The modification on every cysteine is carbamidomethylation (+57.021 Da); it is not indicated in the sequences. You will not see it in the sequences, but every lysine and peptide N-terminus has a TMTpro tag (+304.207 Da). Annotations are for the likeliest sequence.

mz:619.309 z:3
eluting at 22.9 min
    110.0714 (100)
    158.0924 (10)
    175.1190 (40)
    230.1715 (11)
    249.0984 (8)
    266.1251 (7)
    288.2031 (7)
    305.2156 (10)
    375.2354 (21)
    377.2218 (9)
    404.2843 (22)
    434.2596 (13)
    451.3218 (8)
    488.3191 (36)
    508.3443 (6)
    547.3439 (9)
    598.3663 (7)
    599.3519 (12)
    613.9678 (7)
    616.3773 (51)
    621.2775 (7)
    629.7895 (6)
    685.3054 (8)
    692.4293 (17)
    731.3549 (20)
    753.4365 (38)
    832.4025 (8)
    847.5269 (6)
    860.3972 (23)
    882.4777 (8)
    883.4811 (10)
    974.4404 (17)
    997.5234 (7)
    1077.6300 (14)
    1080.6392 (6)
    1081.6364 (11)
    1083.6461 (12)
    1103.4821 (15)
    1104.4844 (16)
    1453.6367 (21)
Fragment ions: imm. H (110.0714), y1-NH3 (158.0924), y1 (175.1190), internal-HQ (266.1251), y2 (288.2031), intact tag (305.2156), y3 (375.2354), y6++ (377.2218), b1 (404.2843), y4 (488.3191), y5-H2O (598.3663), y5-NH3 (599.3519), y5 (616.3773), b4 (731.3549), y6 (753.4365), b12-H2O++ (832.4025), b5 (860.3972), y7 (882.4777), b6 (974.4404), b7 (1103.4821), b7 iso1 (1104.4844)
First choice: VDN(-17.03)DENEHQLSLR 0.70; anything else 0.30
Measured neutral mass: 1854.905 Da

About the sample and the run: The specimen is from Homo sapiens. Conditions of this sample: material: cells. Proteolysis: trypsin. Which fragmentation method? HCD.